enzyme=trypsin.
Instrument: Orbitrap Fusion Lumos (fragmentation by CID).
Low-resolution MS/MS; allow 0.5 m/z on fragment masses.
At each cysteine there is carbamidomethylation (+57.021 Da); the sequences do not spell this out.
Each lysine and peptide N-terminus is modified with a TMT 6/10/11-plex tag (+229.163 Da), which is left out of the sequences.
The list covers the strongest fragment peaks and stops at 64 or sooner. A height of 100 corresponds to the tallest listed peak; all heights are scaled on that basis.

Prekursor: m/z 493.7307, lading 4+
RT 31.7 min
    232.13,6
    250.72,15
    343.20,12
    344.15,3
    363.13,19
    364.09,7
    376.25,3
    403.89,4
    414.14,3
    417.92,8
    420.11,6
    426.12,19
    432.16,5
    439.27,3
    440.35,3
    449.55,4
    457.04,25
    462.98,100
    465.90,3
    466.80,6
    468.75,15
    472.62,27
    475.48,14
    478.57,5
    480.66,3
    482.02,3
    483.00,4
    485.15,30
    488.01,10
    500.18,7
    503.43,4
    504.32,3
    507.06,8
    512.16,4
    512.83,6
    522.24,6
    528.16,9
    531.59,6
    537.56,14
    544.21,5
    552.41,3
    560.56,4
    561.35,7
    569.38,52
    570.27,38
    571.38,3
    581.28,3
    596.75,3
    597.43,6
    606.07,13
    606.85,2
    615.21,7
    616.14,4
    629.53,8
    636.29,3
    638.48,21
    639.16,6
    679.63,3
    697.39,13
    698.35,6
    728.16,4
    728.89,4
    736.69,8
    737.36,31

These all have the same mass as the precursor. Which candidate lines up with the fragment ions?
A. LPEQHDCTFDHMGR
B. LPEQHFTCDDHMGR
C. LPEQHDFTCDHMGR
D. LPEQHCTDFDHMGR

Candidate A. Number of matched b and y ions: 22 for A, 18 for B, 20 for C and 20 for D.

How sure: almost certain, 99%
Peak annotations:
| m/z | ion |
|---|---|
| 232.13 | y(2) |
| 250.72 | y(4)^2+ |
| 343.20 | b(1) |
| 363.13 | y(3) |
| 364.09 | y(3) isotope |
| 417.92 | b(5)^2+ |
| 426.12 | y(10)^3+ |
| 432.16 | y(7)^2+ |
| 468.75 | y(11)^3+ |
| 475.48 | b(6)^2+ |
| 500.18 | y(4) |
| 569.38 | b(3) |
| 606.07 | b(8)^2+ |
| 615.21 | y(5) |
| 638.48 | y(10)^2+ |
| 697.39 | b(4) |
| 698.35 | b(4) isotope |
| 736.69 | b(10)^2+ |